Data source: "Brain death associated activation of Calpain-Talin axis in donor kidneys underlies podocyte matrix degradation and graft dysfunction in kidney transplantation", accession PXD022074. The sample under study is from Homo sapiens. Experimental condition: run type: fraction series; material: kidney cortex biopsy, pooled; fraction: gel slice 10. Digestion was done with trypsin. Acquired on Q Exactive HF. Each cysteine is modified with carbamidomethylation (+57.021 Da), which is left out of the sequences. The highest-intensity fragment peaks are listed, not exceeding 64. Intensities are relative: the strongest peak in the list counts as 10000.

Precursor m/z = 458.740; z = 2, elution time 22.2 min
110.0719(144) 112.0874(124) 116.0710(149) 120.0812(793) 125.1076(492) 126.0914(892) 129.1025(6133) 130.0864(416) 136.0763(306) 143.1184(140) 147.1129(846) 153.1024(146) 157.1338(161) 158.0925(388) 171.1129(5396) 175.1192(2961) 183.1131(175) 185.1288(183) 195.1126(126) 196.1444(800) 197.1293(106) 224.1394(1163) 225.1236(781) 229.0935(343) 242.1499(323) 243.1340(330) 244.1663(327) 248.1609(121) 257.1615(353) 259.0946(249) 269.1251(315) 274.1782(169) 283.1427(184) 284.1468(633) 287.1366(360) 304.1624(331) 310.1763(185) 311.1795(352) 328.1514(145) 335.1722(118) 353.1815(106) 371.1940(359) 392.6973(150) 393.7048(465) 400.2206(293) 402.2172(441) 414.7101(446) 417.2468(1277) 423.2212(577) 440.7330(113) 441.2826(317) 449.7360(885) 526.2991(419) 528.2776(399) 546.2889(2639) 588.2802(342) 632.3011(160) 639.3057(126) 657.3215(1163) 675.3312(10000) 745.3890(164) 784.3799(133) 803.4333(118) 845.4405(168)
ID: (ac)-AKEELER 0.85
PTMs: acetylation on the N-terminus
Formula: C38H65N11O15
Calculated monoisotopic mass: 915.4662 Da
Share of listed intensity explained: 51%
Precursor neutral mass: 915.465 Da
Annotated peaks:
R-NH3 immonium: 112.09
y1-NH3: 158.09
y1: 175.12
b2-H2O: 224.14
b2-NH3: 225.12
b2: 242.15
internal EL: 243.13
internal EE: 259.09
y2-NH3: 287.14
y2: 304.16
b3-H2O: 353.18
b3: 371.19
y6-NH3²⁺: 393.70
y3-NH3: 400.22
y6²⁺: 402.22
y3: 417.25
p-H2O²⁺: 449.74
y4-H2O: 528.28
y4: 546.29
y5-H2O: 657.32
y5: 675.33
y6: 803.43